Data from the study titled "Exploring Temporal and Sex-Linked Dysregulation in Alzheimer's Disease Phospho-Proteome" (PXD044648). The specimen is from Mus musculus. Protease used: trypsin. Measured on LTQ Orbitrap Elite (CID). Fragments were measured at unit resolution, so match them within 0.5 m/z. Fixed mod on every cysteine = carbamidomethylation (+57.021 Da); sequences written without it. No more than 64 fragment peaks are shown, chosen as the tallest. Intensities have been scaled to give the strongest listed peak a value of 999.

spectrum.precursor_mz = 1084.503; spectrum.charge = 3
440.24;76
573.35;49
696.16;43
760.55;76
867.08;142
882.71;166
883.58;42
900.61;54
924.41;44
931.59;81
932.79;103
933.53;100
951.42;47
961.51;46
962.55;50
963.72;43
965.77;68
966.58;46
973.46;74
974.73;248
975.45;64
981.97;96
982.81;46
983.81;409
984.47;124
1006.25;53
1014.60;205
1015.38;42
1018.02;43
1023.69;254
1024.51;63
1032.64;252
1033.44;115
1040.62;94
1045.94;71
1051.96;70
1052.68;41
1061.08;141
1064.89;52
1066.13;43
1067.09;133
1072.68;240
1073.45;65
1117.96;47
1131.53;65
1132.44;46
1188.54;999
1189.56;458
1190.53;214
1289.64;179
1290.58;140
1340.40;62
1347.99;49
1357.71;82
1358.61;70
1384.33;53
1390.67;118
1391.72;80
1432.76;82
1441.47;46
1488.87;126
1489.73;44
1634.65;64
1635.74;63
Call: KLES(ph)PPPSTNPFLEDETTPEMEELALEK (likely); or KLESPPPS(ph)TNPFLEDETTPEMEELALEK (long shot)
Too few site-determining ions to place the modification firmly.
Source protein: Vacuolar protein sorting-associated protein 53 homolog (Vps53, Q8CCB4); Protein positions: 374-401; Protein's organism: Mus musculus; Measured neutral mass: 3250.487 Da
Peak annotations under the best match: 440.24 is b4-98, 573.35 is y5, 867.08 is b15^2, 882.71 is y15^2 or b16-98^2, 931.59 is b16^2, 932.79 is b17-98^2, 962.55 is y8, 981.97 is b17^2, 983.81 is b18-98^2, 1023.69 is b18-18^2, 1032.64 is b18^2, 1061.08 is y18^2, 1117.96 is y19^2, 1131.53 is b10, 1132.44 is b10 isotope, 1188.54 is y10, 1189.56 is y10 isotope, 1289.64 is y11, 1290.58 is y11 isotope, 1340.40 is b23^2, 1347.99 is b24-98^2, 1357.71 is y24^2 or b12-18, 1390.67 is y12, 1391.72 is y12 isotope, 1441.47 is y25^2, 1488.87 is b26^2 or b13, 1634.65 is y14, 1635.74 is y14 isotope